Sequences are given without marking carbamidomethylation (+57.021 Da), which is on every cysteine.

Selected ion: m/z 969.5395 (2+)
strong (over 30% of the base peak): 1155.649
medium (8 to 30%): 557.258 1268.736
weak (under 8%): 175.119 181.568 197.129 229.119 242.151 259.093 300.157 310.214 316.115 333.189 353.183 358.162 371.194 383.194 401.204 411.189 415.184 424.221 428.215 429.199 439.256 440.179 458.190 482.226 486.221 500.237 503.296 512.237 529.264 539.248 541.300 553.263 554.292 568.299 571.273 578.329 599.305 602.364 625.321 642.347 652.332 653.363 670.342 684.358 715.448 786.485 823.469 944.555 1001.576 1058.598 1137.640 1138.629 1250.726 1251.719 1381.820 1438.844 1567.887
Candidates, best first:
#1 AAVEEGILPGGGTALVK(+42.01)ASR | 99%
Modified residues: acetylation on K17
Formula: C84H144N24O28
Matched intensity: 85%
Cleavages seen: 15 of 19
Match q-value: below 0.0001
Neutral mass: 1937.064 Da
Marked peaks: 175.119 -> y1, 333.189 -> y3, 503.296 -> y4, 602.364 -> y5, 715.448 -> y6, 786.485 -> y7, 944.555 -> y9, 1001.576 -> y10, 1058.598 -> y11, 1155.649 -> y12, 578.329 -> y12^2, 1268.736 -> y13, 1381.820 -> y14, 1438.844 -> y15, 1567.887 -> y16, 242.151 -> b3, 371.194 -> b4, 500.237 -> b5, 557.258 -> b6, 670.342 -> b7, 1137.640 -> y12-H2O, 1138.629 -> y12-NH3, 1250.726 -> y13-H2O, 1251.719 -> y13-NH3, 353.183 -> b4-H2O, 482.226 -> b5-H2O, 539.248 -> b6-H2O, 652.332 -> b7-H2O, 529.264 -> a6, 642.347 -> a7, 229.119 -> internal VE, 259.093 -> internal EE, 300.157 -> internal AVE, 316.115 -> internal EEG, 358.162 -> internal VEE, 415.184 -> internal VEEG, 429.199 -> internal AVEE

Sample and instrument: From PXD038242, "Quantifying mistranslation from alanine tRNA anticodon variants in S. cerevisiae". Sample origin: Saccharomyces cerevisiae. Sample conditions: material: cells; medium: medium lacking leucine and uracil. For digestion, trypsin was used. Fragmentation by HCD; spectra measured on Orbitrap Eclipse.